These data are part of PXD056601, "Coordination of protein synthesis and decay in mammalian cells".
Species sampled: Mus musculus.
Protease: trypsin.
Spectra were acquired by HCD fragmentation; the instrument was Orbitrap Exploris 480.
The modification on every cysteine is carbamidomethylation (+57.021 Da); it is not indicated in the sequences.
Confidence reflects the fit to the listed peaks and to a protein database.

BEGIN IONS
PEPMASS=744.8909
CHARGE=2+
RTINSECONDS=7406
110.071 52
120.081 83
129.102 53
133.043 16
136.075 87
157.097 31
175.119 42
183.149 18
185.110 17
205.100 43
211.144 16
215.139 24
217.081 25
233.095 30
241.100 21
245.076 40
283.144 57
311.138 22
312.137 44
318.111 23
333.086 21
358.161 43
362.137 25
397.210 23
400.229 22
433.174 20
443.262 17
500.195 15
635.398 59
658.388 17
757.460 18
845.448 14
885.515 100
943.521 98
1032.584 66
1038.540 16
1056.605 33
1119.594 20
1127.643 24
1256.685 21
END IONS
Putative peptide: TMEAIGEVLQELR [very high]
Modified residues: none | Formula: C63H109N17O22S | Calculated monoisotopic mass: 1487.7654 Da | Error: +1.3 ppm | Protein: Required for excision 1-B domain-containing protein (Rex1bd, Q9CYZ6) | Protein positions: 150-162 | Organism: Mus musculus | Observed mass: 1487.767 Da
Identified fragments:
  175.119 y1
  205.100 a2
  233.095 b2
  362.137 b3
  433.174 b4
  658.388 y5
  757.460 y6
  943.521 y8
  1056.605 y9
  1127.643 y10
  1256.685 y11